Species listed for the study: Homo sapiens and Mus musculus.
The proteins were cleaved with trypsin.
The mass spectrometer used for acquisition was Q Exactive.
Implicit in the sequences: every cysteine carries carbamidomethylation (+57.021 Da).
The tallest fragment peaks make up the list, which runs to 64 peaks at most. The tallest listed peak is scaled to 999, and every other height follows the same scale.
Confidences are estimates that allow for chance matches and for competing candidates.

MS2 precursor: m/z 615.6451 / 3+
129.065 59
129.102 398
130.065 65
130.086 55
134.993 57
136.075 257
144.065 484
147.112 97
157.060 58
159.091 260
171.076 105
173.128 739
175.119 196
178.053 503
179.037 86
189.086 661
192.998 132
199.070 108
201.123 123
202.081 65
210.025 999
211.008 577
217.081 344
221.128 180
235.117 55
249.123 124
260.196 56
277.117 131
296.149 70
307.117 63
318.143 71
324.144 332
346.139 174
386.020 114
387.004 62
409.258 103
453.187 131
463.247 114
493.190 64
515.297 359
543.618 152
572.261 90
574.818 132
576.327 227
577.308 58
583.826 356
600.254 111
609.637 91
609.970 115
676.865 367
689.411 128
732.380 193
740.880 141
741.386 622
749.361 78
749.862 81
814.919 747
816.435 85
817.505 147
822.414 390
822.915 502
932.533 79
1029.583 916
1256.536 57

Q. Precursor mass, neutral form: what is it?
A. 1843.913 Da, where the mass equals 3 times (m/z − 1.00728).

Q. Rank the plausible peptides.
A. DTFEWHPDKLLCKR (prob. 0.99)

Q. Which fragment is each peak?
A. 1029.583 = y(8), 814.919 = y(12)++, 189.086 = a(2), 741.386 = y(11)++, 676.865 = y(10)++, 515.297 = y(8)++, 583.826 = y(9)++, 217.081 = b(2), 324.144 = int(WH), 159.091 = immonium W, 576.327 = y(4), 175.119 = y(1), 732.380 = y(11)-H2O++, 221.128 = int(TF-CO), 346.139 = b(3)-H2O, 543.618 = y(12)+++, 817.505 = y(6), 574.818 = y(9)-H2O++, 453.187 = int(EWH), 277.117 = int(FE), 689.411 = y(5), 249.123 = int(TF), 609.970 = p-NH3+++, 463.247 = y(3), 600.254 = int(FEWH), 199.070 = b(2)-H2O, 409.258 = y(6)++, 609.637 = p-H2O+++, 932.533 = y(7), 296.149 = int(WH-CO), 493.190 = b(4), 235.117 = int(HP)